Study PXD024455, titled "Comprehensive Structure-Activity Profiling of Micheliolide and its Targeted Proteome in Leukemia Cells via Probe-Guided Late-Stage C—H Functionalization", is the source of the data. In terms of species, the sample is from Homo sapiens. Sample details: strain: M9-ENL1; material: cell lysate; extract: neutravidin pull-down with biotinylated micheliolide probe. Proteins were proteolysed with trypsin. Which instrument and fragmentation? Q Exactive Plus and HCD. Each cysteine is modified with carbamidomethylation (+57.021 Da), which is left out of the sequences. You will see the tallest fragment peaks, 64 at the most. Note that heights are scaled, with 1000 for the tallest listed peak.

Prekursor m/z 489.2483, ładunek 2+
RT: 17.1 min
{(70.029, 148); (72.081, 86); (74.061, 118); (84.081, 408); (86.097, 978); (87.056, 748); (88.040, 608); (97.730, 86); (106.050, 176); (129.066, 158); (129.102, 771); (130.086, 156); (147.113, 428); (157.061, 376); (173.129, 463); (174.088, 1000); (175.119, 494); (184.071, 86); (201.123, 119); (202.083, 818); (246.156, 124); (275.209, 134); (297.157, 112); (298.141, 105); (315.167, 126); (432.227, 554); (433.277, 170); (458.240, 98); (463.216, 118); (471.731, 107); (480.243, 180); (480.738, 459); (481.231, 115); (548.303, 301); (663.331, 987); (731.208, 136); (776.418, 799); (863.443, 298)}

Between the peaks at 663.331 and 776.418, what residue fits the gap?
The spacing of 113.087 matches leucine or isoleucine (L/I), whose residue mass is 113.084.

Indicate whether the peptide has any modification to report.
No, none to report.

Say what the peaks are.
147.11 -> y(1) +K, 275.21 -> y(2) +K, 433.28 -> y(4) +SA, 548.30 -> y(5) +D, 663.33 -> y(6) +D, 776.42 -> y(7) +L, 863.44 -> y(8) +S, 432.23 -> y(8)(2+), 202.08 -> b(2) +NS, 315.17 -> b(3) +L, 129.10 -> y(1)-18, 130.09 -> y(1)-17, 184.07 -> b(2)-18, 297.16 -> b(3)-18, 298.14 -> b(3)-17, 87.06 -> a(1), 174.09 -> a(2), 480.24 -> p-18(2+), 480.74 -> p-17(2+), 173.13 -> int. SL-28, 201.12 -> int. SL, 84.08 -> Imm-K-17, 86.10 -> Imm-L/I, 88.04 -> Imm-D

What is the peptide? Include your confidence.
1. NSLDDSAKK | almost certain

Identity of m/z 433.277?
The peak at m/z 433.277 belongs to y(4), i.e. the last 4 residues (SAKK), charge 1+.

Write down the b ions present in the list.
b2 and b3.

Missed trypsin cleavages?
1 altogether: after K8.